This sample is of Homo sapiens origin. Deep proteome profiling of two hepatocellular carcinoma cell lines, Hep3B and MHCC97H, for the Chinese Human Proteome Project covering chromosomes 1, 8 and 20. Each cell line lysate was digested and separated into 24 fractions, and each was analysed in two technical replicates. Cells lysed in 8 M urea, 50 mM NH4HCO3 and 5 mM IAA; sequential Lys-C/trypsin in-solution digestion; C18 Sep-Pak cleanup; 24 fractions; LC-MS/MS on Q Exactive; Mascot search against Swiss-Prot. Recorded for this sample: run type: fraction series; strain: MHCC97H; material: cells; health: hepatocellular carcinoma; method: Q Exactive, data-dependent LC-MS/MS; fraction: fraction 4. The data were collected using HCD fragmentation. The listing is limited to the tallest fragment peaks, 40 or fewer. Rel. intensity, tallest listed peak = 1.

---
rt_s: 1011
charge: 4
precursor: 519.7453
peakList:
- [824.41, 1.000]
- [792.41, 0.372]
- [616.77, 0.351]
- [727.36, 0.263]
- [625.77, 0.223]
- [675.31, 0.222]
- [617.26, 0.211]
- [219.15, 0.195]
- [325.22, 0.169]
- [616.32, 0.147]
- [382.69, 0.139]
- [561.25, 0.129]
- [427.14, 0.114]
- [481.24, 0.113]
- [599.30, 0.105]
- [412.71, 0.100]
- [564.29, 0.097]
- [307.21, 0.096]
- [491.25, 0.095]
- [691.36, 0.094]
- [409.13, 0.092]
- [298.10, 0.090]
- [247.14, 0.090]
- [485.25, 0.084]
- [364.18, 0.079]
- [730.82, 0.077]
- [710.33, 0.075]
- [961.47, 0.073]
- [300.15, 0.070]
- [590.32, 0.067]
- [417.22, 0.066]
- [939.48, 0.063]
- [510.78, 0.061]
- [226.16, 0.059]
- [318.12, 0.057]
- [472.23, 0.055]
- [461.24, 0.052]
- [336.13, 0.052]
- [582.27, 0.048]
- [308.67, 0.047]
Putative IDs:
1. KPVC(cam)NQVEC(cam)HPYFNQR | high, 99%
Precursor mass error: +2.7 ppm | Cleavages seen: 12 of 15
Identified fragments: 824.41 (y6); 616.77 (y9-H2O++); 727.36 (b6); 625.77 (y9++); 675.31 (b11++); 617.26 (y9-NH3++); 325.22 (b3); 561.25 (y8++); 427.14 (internal EC(cam)H); 481.24 (y7++); 599.30 (b5); 412.71 (y6++); 564.29 (y4); 307.21 (b3-H2O); 409.13 (internal EC(cam)H-H2O); 298.10 (internal C(cam)H); 485.25 (b4); 364.18 (b6++); 730.82 (y11-NH3++); 710.33 (b6-NH3); 961.47 (y7); 300.15 (b5++); 417.22 (y3); 226.16 (b2); 582.27 (b5-NH3)